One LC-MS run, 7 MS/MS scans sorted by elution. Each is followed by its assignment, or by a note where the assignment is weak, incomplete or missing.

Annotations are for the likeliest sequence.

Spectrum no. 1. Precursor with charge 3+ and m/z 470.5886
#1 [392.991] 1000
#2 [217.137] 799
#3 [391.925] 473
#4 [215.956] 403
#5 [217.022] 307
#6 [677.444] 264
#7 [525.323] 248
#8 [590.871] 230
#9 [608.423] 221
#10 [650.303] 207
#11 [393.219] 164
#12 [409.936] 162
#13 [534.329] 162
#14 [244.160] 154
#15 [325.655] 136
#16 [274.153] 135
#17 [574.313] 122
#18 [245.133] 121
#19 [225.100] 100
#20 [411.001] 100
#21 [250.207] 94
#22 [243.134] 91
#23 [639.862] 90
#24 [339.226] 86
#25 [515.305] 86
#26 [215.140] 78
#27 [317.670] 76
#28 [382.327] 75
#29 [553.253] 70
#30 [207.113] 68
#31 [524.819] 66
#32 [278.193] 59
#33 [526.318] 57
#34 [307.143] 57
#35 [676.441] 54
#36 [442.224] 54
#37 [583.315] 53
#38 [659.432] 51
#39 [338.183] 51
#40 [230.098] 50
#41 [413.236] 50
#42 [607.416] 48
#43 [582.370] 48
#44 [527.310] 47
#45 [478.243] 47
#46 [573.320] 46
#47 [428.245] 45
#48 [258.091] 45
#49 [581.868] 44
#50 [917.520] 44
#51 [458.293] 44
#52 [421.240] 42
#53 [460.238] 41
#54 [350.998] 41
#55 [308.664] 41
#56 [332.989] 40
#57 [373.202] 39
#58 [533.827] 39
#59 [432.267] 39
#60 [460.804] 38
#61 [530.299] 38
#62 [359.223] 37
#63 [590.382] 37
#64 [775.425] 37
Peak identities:
m/z 250.207: y2 +VK(+4.03)
m/z 382.327: y3 +K(+4.03)
m/z 608.423: y5 +PE
m/z 775.425: y6 +S(+79.97)
m/z 583.315: y9 2+ +EEK(+4.03)
m/z 639.862: y10 2+ +L
m/z 245.133: b2 +ML
m/z 677.444: y6-H3PO4
m/z 339.226: y6-H3PO4 2+
m/z 534.329: y9-H3PO4 2+
m/z 574.313: y9-H2O 2+
m/z 590.871: y10-H3PO4 2+
m/z 217.137: a2
m/z 359.223: internal PEK(+4.03)
m/z 458.293: internal PEK(+4.03)V
Assignment: MLEEK(+4.03)S(+79.97)PEK(+4.03)VK(+4.03), probability 99%

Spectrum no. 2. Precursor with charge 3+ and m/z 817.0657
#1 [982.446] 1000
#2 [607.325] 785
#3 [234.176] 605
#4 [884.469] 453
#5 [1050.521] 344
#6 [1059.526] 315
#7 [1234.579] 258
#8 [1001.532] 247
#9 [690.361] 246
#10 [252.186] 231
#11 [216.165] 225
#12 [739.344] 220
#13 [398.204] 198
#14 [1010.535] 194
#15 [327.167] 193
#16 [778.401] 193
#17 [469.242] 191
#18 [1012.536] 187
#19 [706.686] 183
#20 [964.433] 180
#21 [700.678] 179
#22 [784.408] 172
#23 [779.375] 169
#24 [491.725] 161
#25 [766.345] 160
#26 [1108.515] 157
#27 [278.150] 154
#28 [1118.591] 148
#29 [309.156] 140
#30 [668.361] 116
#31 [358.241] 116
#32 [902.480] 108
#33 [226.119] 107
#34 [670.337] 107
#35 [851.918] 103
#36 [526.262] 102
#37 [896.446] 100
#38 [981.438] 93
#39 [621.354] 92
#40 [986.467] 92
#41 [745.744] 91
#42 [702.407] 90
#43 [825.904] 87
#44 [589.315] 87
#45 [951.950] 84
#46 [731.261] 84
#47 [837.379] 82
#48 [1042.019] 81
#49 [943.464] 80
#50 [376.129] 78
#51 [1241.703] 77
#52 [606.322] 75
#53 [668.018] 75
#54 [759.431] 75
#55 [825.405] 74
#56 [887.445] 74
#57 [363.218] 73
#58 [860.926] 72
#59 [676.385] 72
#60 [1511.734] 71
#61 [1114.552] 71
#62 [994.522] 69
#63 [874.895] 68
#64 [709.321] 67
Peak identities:
m/z 252.186: y2 +TK(+4.03)
m/z 607.325: y5 +PEE
m/z 982.446: y8 +PPT(+79.97)
m/z 491.725: y8 2+
m/z 1114.552: y9 +K(+4.03)
m/z 670.337: y11 2+ +PQ
m/z 1108.515: y20 2+
m/z 739.344: y20 3+
m/z 234.176: b2 +TK(+4.03)
m/z 702.407: b7
m/z 759.431: b8 +G
m/z 363.218: y3-H2O
m/z 589.315: y5-H2O
m/z 690.361: y6-H3PO4
m/z 884.469: y8-H3PO4
m/z 964.433: y8-H2O
m/z 1241.703: y11-H3PO4
m/z 621.354: y11-H3PO4 2+
m/z 837.379: y14-NH3 2+
m/z 825.405: y15-H3PO4 2+
m/z 860.926: y16-H3PO4 2+
m/z 896.446: y17-H3PO4 2+
m/z 1059.526: y20-H3PO4 2+
m/z 216.165: b2-H2O
m/z 1012.536: b11-H3PO4
m/z 1050.521: b20-H3PO4 2+
m/z 784.408: prec-H3PO4 3+
m/z 226.119: internal PQ
m/z 309.156: internal PTQ-H2O
m/z 327.167: internal PTQ
m/z 358.241: internal PQK(+4.03)
m/z 376.129: internal PPT(+79.97)
m/z 398.204: internal PTQA
m/z 469.242: internal PTQAA
m/z 526.262: internal PTQAAG
m/z 709.321: internal PSS(+79.97)PQK(+4.03)
m/z 731.261: internal PPT(+79.97)PEE
m/z 825.904: y15-H3PO4 2+ iso1
Assignment: TK(+4.03)PTQAAGPSS(+79.97)PQK(+4.03)PPT(+79.97)PEETK(+4.03), probability 85%; alternatively TK(+4.03)PTQAAGPS(+79.97)SPQK(+4.03)PPT(+79.97)PEETK(+4.03), probability 15%
The fragments leave the site open.

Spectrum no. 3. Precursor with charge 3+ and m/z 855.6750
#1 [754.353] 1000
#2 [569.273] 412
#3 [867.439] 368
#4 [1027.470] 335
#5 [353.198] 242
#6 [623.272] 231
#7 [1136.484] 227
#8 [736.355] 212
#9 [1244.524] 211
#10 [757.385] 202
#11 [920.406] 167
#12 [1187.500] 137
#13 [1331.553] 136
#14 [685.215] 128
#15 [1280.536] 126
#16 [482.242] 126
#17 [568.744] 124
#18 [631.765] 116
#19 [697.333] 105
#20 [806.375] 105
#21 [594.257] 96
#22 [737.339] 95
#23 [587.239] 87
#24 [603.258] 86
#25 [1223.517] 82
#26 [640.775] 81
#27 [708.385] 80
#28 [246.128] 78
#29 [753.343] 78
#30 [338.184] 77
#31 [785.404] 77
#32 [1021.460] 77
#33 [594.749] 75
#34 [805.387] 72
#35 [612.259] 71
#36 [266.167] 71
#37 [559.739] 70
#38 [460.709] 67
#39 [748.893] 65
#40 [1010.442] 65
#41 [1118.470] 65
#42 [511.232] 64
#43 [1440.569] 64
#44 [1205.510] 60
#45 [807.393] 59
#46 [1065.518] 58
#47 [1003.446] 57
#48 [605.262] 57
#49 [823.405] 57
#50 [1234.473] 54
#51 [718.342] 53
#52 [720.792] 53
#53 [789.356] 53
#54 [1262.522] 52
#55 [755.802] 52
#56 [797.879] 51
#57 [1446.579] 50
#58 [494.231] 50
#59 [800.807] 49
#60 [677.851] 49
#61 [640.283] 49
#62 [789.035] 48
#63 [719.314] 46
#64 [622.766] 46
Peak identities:
m/z 266.167: y2 +DK(+4.03)
m/z 353.198: y3 +S
m/z 482.242: y4 +E
m/z 569.273: y5 +S
m/z 697.333: y6 +Q
m/z 754.353: y7 +G
m/z 867.439: y8 +L
m/z 1027.470: y9 +C(+57.02)
m/z 1187.500: y10 +C(+57.02)
m/z 594.257: y10 2+
m/z 1244.524: y11 +G
m/z 622.766: y11 2+
m/z 1331.553: y12 +S
m/z 1446.579: y13 +D
m/z 494.231: b4
m/z 623.272: b5 +E
m/z 736.355: b6 +L
m/z 1010.442: y9-NH3
m/z 605.262: b5-H2O
m/z 718.342: b6-H2O
m/z 805.387: b7-H3PO4
m/z 920.406: b8-H3PO4
m/z 460.709: b8-H3PO4 2+
m/z 1021.460: b9-H3PO4
m/z 511.232: b9-H3PO4 2+
m/z 1136.484: b10-H3PO4
m/z 568.744: b10-H3PO4 2+
m/z 1223.517: b11-H3PO4
m/z 612.259: b11-H3PO4 2+
m/z 1280.536: b12-H3PO4
m/z 640.775: b12-H3PO4 2+
m/z 1440.569: b13-H3PO4
m/z 720.792: b13-H3PO4 2+
m/z 800.807: b14-H3PO4 2+
Assignment: ER(+6.02)DSELS(+79.97)DTDSGC(+57.02)C(+57.02)LGQSESDK(+4.03), probability 95%

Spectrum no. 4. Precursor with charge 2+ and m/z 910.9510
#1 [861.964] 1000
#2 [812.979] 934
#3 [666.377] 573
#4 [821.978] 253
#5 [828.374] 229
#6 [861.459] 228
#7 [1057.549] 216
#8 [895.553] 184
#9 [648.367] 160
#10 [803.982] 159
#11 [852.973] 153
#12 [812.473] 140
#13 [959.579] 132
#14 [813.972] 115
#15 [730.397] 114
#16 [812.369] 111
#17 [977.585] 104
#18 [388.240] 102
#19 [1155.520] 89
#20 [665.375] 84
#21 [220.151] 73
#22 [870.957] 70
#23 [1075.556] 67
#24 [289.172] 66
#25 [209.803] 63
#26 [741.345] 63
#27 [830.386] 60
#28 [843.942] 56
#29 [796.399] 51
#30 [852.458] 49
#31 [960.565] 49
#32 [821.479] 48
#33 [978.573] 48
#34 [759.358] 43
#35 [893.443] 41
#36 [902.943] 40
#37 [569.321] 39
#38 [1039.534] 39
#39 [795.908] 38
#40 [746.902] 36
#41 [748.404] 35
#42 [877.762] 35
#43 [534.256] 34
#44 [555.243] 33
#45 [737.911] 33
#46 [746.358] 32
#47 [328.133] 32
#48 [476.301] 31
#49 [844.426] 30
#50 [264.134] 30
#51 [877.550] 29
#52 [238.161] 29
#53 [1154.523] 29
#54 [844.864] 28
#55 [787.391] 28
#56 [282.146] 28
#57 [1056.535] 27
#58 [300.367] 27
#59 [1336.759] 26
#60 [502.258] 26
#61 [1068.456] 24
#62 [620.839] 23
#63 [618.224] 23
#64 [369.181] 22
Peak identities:
m/z 569.321: y5
m/z 666.377: y6 +P
m/z 895.553: y8 +PK(+4.03)
m/z 220.151: b2 +R(+6.02)G
m/z 759.358: b7
m/z 1155.520: b10 +S(+79.97)PK(+4.03)
m/z 648.367: y6-H2O
m/z 877.550: y8-H2O
m/z 1336.759: y13-H3PO4
m/z 289.172: b3-H3PO4
m/z 388.240: b4-H3PO4
m/z 555.243: b5-H2O
m/z 741.345: b7-H2O
m/z 828.374: b8-H3PO4
m/z 1057.549: b10-H3PO4
m/z 861.964: prec-H3PO4 2+
m/z 264.134: internal PPS-H2O
m/z 282.146: internal PPS
m/z 369.181: internal PPSS
Assignment: R(+6.02)GS(+79.97)VSSVS(+79.97)PK(+4.03)PPSSFK(+4.03), probability 75%

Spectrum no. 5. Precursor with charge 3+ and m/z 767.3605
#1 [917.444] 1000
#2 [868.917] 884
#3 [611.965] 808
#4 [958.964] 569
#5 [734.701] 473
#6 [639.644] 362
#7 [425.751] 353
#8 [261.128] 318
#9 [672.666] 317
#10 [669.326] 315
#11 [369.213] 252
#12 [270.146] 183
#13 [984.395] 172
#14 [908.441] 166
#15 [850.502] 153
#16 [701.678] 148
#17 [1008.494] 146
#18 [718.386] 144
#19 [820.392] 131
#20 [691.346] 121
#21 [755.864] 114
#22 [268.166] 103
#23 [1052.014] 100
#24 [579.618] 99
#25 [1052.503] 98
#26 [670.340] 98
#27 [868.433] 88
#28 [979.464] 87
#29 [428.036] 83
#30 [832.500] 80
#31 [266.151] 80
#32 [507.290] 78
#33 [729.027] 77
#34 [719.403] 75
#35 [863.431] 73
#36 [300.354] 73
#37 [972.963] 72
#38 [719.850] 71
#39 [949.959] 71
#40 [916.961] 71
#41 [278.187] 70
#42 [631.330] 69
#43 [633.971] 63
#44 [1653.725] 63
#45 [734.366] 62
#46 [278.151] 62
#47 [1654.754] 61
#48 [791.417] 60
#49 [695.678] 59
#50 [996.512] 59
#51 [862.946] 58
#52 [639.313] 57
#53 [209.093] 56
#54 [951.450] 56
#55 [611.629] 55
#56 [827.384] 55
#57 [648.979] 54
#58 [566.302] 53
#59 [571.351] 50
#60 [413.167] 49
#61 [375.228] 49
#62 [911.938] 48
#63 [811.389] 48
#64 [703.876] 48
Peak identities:
m/z 375.228: y6 2+
m/z 850.502: y7 +T
m/z 425.751: y7 2+
m/z 691.346: y12 2+
m/z 755.864: y13 2+ +E
m/z 820.392: y14 2+ +E
m/z 868.917: y15 2+ +P
m/z 917.444: y16 2+ +P
m/z 639.313: y11-NH3 2+
m/z 811.389: y14-H2O 2+
m/z 958.964: y17-H3PO4 2+
m/z 1008.494: y18-H3PO4 2+
m/z 1052.014: y19-H3PO4 2+
m/z 268.166: b3-H2O
m/z 369.213: b4-H3PO4
m/z 908.441: b9-H3PO4
m/z 734.701: prec-H3PO4 3+
Assignment: VSVT(+79.97)PPEESQNSDTPPR(+6.02)PDR(+6.02), probability 99%

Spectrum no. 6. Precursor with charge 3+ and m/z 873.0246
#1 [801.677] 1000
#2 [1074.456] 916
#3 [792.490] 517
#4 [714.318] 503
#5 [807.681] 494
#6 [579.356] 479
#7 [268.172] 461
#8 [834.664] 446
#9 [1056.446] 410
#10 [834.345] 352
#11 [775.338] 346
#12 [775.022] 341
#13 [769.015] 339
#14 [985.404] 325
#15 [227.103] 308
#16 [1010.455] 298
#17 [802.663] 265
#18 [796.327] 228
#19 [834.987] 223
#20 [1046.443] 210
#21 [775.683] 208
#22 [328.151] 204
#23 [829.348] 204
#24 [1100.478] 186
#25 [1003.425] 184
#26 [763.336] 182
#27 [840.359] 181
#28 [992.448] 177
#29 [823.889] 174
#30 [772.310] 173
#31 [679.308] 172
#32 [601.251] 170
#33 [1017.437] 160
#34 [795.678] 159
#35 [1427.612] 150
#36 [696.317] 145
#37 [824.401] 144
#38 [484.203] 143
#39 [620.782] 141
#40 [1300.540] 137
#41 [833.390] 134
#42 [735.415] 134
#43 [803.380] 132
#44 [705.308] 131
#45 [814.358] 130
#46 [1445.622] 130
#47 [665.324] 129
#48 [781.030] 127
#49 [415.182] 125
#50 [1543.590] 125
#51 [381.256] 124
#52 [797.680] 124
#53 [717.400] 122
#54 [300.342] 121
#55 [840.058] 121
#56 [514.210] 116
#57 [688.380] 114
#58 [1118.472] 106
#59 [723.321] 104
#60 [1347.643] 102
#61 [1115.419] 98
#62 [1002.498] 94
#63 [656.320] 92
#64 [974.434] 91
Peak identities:
m/z 268.172: y2 +SR(+6.02)
m/z 381.256: y3 +L
m/z 579.356: y5 +PT
m/z 833.390: y7 +SS(+79.97)
m/z 1115.419: y9 +S(+79.97)D
m/z 1543.590: y13
m/z 772.310: y13 2+
m/z 514.210: b5
m/z 601.251: b6 +S
m/z 714.318: b7 +I
m/z 829.348: b8 +D
m/z 415.182: b8 2+
m/z 1003.425: b10 +SS
m/z 1074.456: b11 +A
m/z 1300.540: b13 +PE
m/z 735.415: y7-H3PO4
m/z 1017.437: y9-H3PO4
m/z 1118.472: y10-H3PO4
m/z 1445.622: y13-H3PO4
m/z 723.321: y13-H3PO4 2+
m/z 696.317: b7-H2O
m/z 985.404: b10-H2O
m/z 1010.455: b11-CH4SO
m/z 1056.446: b11-H2O
m/z 840.359: prec-H3PO4 3+
m/z 328.151: internal PET
Assignment: HTGM(+15.99)ASIDSSAPETTS(+79.97)DSS(+79.97)PTLSR(+6.02), probability 75%; alternatively HTGM(+15.99)ASIDSSAPETTS(+79.97)DS(+79.97)SPTLSR(+6.02), probability 25%
The fragments leave the site open.

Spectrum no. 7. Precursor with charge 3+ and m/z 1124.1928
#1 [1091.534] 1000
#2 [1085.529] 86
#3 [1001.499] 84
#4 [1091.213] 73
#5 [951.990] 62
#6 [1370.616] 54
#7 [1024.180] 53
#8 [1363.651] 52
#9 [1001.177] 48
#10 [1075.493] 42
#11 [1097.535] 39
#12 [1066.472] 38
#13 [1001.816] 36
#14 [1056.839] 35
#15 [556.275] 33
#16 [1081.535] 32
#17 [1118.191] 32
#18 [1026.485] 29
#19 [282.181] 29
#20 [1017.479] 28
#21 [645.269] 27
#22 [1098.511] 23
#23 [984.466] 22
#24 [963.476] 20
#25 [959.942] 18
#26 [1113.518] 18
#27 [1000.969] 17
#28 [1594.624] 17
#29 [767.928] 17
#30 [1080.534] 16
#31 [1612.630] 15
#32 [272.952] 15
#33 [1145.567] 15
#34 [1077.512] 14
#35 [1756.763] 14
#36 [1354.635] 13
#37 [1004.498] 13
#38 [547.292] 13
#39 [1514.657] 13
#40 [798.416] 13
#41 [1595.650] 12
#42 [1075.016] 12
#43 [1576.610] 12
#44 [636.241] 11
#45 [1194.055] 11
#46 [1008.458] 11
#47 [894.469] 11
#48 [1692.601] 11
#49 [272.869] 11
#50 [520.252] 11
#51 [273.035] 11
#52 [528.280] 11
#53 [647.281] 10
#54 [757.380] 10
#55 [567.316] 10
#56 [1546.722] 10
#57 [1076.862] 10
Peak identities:
m/z 798.416: y7
m/z 984.466: y9 +GE
m/z 1113.518: y10 +E
m/z 1370.616: y12 +QE
m/z 1756.763: y16
m/z 959.942: y17 2+ +R(+6.02)
m/z 1363.651: y25 2+
m/z 1001.177: y27 3+ +IR(+6.02)
m/z 645.269: b5
m/z 1000.969: b18 2+
m/z 1194.055: b21 2+ +QEE
m/z 1354.635: y25-H2O 2+
m/z 547.292: b5-H3PO4
m/z 894.469: b17-H3PO4 2+
m/z 951.990: b18-H3PO4 2+
m/z 1080.534: b20-H3PO4 2+
m/z 1546.722: b29-H3PO4 2+
m/z 1091.534: prec-H3PO4 3+
m/z 1118.191: prec-H2O 3+
m/z 282.181: internal PAL
Assignment: S(+79.97)DSIR(+6.02)PALNSPVER(+6.02)PSSDQEEGETSAQTER(+6.02), probability 45%; alternatively SDS(+79.97)IR(+6.02)PALNSPVER(+6.02)PSSDQEEGETSAQTER(+6.02), probability 45%
The fragments leave the site open.

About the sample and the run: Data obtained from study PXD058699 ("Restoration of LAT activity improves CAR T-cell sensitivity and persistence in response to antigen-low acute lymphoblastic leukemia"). The sample originates from Homo sapiens. Conditions of this sample: strain: Jurkat (CD22BBz CAR clone) co-incubated with NALM6; material: cells; time: 15 min co-incubation; extract: phosphopeptides (TiO2 and Fe-NTA enrichment); fraction: high pH fraction 11. The digestion used trypsin. MS instrument: Q Exactive HF-X | fragmentation: HCD.